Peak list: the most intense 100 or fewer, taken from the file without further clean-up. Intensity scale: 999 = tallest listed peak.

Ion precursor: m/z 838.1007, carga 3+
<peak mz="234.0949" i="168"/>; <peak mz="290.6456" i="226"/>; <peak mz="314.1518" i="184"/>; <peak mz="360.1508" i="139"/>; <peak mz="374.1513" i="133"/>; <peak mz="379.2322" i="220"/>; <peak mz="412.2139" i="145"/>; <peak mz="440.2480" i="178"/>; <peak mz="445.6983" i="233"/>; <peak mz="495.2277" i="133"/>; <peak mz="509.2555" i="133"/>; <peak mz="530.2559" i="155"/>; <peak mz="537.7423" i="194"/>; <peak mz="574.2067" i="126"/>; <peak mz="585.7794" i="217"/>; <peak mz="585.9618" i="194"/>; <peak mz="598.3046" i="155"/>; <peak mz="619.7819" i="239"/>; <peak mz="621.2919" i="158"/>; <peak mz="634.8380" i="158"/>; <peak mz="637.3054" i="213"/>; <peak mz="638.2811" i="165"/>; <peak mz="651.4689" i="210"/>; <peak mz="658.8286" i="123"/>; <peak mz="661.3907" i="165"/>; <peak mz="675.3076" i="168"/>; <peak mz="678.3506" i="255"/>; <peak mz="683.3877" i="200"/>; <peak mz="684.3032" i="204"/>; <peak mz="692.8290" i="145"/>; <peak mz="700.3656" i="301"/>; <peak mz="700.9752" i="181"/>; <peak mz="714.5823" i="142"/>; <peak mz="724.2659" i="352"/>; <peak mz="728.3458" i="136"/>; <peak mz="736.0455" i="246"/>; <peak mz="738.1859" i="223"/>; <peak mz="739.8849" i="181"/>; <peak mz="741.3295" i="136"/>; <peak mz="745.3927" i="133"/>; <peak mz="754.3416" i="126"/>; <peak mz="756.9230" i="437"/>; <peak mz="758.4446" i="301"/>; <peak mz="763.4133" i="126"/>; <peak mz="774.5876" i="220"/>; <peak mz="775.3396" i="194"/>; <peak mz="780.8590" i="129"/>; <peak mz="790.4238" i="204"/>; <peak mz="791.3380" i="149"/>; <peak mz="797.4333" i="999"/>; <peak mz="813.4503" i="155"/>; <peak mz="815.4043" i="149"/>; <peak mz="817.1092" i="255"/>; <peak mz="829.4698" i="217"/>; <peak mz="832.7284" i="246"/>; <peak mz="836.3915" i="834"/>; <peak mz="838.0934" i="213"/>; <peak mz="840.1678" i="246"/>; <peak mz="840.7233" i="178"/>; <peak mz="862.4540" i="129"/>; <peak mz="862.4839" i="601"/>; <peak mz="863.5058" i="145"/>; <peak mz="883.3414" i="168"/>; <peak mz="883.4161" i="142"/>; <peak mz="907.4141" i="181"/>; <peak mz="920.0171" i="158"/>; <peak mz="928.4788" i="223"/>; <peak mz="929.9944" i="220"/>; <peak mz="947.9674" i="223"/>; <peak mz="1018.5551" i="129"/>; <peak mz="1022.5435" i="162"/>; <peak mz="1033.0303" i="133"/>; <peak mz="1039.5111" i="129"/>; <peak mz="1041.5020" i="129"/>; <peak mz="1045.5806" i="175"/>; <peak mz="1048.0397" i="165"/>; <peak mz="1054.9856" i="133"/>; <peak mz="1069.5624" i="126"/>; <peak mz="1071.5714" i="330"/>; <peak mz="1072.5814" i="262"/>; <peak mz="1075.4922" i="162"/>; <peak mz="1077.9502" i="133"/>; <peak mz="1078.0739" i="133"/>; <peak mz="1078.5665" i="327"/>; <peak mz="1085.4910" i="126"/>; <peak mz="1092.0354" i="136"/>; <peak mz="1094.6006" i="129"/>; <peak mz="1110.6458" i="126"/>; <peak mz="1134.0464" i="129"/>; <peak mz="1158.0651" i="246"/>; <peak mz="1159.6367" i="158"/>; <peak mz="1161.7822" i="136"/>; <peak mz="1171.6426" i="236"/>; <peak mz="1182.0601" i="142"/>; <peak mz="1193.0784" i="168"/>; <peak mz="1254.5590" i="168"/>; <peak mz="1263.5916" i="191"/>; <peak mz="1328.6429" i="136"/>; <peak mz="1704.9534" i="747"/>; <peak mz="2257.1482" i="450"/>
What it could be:
1. EMVSDLDPLTQLM(ox)LINTIFFR (very likely)
Modified residues: oxidation on M13 | Chemical formula: C113H182N26O34S2 | Precursor error: +2.0 ppm | Cleavages seen: 5 of 20 | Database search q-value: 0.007 | Precursor neutral mass: 2511.280 Da | Order taken from the database: E1-L6, D7-P8, T10-I15, T17-R21
Marked peaks: 675.31 b6+, 683.39 y5+, 756.92 y12++, 797.43 y6+, 813.45 y13++, 1704.95 y14-H2O+

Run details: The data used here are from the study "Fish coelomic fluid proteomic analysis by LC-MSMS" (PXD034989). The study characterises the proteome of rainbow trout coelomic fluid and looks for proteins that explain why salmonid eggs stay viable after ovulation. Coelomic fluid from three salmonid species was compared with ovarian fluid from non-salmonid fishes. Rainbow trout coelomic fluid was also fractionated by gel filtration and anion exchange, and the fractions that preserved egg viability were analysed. Proteins were subjected to digestion with trypsin. Data acquired on timsTOF Pro.